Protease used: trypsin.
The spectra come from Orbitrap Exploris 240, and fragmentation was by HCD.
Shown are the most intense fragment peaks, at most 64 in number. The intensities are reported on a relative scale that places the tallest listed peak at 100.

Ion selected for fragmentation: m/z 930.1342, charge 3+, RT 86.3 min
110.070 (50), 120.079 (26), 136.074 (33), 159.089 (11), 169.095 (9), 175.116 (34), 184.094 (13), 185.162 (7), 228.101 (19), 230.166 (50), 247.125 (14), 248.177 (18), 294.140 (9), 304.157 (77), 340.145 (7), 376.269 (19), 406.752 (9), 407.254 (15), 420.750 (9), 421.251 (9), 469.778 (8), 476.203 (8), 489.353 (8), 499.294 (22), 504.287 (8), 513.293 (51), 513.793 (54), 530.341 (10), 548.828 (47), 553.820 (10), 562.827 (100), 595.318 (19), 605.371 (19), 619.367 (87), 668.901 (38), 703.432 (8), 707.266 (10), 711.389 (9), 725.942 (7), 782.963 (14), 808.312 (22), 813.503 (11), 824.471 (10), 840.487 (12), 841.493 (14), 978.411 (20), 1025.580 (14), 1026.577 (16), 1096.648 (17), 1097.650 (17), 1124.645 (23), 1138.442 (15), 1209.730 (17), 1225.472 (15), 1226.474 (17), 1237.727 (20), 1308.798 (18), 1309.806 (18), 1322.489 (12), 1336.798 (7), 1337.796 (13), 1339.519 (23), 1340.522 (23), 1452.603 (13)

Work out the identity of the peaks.
175.116 is y1; 230.166 is cleaved tag; 304.157 is y2; 421.251 is b5^2; 469.778 is b6^2; 476.203 is y4; 504.287 is b7-18^2; 513.293 is b7^2; 513.793 is b7^2 M+1; 553.820 is b8-18^2; 562.827 is b8^2; 619.367 is b9^2; 668.901 is b10^2; 707.266 is y6; 711.389 is b4-17; 808.312 is y7; 813.503 is a5; 824.471 is b5-17; 841.493 is b5; 978.411 is y9; 1025.580 is b7; 1026.577 is b7 M+1; 1096.648 is a8; 1097.650 is a8 M+1; 1124.645 is b8; 1138.442 is y10; 1209.730 is a9; 1225.472 is y11; 1226.474 is y11 M+1; 1237.727 is b9; 1308.798 is a10; 1309.806 is a10 M+1; 1322.489 is y12-17; 1336.798 is b10; 1339.519 is y12; 1340.522 is y12 M+1; 1452.603 is y13

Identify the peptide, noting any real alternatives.
  (tmt)-DRLNLPSVLVLNSC(cam)GITC(cam)AGDER (near certain, 99%)